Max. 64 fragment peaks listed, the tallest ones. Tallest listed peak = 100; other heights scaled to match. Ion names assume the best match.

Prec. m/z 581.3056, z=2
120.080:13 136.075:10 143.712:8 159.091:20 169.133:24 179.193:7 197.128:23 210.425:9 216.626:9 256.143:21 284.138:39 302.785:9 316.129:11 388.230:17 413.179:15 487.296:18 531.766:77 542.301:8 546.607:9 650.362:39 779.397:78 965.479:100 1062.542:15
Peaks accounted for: Y immonium (136.075); W immonium (159.091); a2 (169.133); b2 (197.128); int. PW-CO (256.143); int. PW (284.138); int. WE (316.129); y4 (388.230); int. PWE (413.179); y5 (487.296); y9 2+ (531.766); y6 (650.362); y7 (779.397); y8 (965.479); y9 (1062.542)
Putative peptide: VPWEYVGGVR (prob. 99%)
Calculated mass: 1160.5978 Da
Intensity explained: 88%
Bonds covered: 6 of 9
Protein: Stress-activated map kinase-interacting protein 1 homolog (sinh-1, Q9NA80)
Protein positions: 481-490
Order taken from the database: G7-R10

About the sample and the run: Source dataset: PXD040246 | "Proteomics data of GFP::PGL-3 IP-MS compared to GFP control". Sample from Caenorhabditis elegans. The sample: material: embryos; treatment: heat stress (26 °C); extract: GFP-Trap immunoprecipitation. Digested with trypsin. Data were collected with HCD fragmentation on Orbitrap Exploris 480.